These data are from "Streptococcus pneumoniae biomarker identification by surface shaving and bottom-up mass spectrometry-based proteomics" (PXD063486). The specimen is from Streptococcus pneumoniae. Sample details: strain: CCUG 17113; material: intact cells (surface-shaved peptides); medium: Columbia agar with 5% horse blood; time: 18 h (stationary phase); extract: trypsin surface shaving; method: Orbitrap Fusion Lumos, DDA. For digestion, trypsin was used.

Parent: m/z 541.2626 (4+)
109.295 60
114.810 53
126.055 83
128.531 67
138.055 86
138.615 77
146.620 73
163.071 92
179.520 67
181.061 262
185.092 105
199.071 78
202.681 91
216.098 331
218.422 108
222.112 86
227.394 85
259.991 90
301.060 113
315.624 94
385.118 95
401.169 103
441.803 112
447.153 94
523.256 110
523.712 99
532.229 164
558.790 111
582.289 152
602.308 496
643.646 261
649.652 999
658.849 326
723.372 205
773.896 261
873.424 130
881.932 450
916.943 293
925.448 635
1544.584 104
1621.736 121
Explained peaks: 558.790 y9++, 602.308 y10++ +S, 658.849 y11++ +L, 723.372 y12++ +E, 773.896 y13++ +T, 881.932 y15++ +SE, 925.448 y16++ +S, 649.652 y17+++ +P, 216.098 b2+ +SQ, 873.424 y15-NH3++, 916.943 y16-NH3++, 199.071 b2-NH3+, 185.092 int PS, 401.169 int PSSE
Putative peptide: SQPSSETELSGNKQEQERK
Posterior probability: 0.90
Modifications: none; Monoisotopic mass: 2161.0247 Da; Explained intensity: 61%; Bonds covered: 8 of 18; Precursor neutral mass: 2161.021 Da